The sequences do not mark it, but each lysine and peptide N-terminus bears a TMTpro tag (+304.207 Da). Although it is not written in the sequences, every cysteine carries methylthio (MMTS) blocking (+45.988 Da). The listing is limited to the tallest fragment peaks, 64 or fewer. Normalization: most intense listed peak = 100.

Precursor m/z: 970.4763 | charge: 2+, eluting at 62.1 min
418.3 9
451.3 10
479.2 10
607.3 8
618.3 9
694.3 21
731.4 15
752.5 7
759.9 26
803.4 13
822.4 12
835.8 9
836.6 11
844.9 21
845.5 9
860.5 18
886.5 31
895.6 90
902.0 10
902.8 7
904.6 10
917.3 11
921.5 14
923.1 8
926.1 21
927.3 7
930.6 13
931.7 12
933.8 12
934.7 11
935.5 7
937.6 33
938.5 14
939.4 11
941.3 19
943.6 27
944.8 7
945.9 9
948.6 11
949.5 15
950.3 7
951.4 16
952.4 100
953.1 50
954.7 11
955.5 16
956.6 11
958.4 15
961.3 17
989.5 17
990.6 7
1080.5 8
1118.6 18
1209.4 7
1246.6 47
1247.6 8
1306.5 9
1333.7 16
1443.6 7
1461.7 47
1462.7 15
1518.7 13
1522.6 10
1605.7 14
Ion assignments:
* 418.3 = b1
* 479.2 = y5
* 607.3 = y6
* 618.3 = b3
* 694.3 = y7
* 731.4 = b4
* 822.4 = y8
* 860.5 = b5
* 951.4 = y9
* 961.3 = parent-H2O(2+)
* 989.5 = b6
* 990.6 = b6 isotope
* 1080.5 = y10
* 1118.6 = b7
* 1209.4 = y11
* 1246.6 = b8
* 1247.6 = b8 isotope
* 1333.7 = b9
* 1443.6 = b10-H2O
* 1461.7 = b10
* 1462.7 = b10 isotope
* 1518.7 = b11
* 1522.6 = y14
* 1605.7 = b12
Match: IAELEEEQSQGSTTN (99%)
Mods: only the fixed ones; Mass error: +1.9 ppm; From protein: Microtubule-associated protein 1B (MAP1B, P46821); Position in protein: 328-342; Protein's organism: Homo sapiens; Neutral mass: 1938.938 Da; Specificity: one end was not made by the enzyme; Residues the ladder does not order: A2-E3, T13-N15

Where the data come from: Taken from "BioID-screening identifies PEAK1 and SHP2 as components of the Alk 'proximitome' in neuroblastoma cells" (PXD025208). Derived from Homo sapiens. Sample details: strain: neuroblastoma cell line expressing inducible ALK-BirA*; material: cells; extract: streptavidin pull-down of biotinylated proteins. Enzyme used for proteolysis: trypsin. How were the spectra acquired? On Orbitrap Fusion Lumos, using CID. Expect fragment mass errors of up to 0.5 m/z.